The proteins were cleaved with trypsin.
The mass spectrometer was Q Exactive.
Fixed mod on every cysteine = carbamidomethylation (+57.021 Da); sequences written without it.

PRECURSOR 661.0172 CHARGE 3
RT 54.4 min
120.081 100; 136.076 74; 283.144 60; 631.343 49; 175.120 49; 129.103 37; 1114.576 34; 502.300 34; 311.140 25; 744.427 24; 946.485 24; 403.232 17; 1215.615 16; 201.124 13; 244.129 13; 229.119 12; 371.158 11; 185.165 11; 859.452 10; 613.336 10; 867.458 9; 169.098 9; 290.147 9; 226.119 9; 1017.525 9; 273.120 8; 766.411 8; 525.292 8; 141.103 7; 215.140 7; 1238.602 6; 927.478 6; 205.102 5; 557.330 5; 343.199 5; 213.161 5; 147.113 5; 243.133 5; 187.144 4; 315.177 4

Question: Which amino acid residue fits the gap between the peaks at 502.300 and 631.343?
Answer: Observed 129.043, residue mass 129.043, matched to glutamate (E).

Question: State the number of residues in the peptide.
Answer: Residues: 17.

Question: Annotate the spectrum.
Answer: 120.081 Imm-F, 136.076 Imm-Y, 141.103 int PA-CO, 169.098 int PA, 175.120 y1, 185.165 int VI-CO, 187.144 int IT-CO, 201.124 int DI-CO, 213.161 int VI, 215.140 int IT, 229.119 int DI, 243.133 int IE, 244.129 int DK, 273.120 y2-NH3, 283.144 a2, 290.147 y2, 311.140 b2, 343.199 int VDK, 371.158 int PASD, 403.232 y3, 502.300 y4, 613.336 y5-H2O, 631.343 y5, 744.427 y6, 766.411 b6, 859.452 y7, 867.458 b7, 946.485 y8, 1017.525 y9, 1114.576 y10, 1215.615 y11

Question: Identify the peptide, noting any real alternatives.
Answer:
1. FYVDKITPASDIEVIDR (99%)

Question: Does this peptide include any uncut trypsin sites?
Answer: Number missed: 1, directly after K5.

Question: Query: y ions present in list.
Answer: y1, y2, y3, y4, y5, y6, y7, y8, y9, y10 and y11.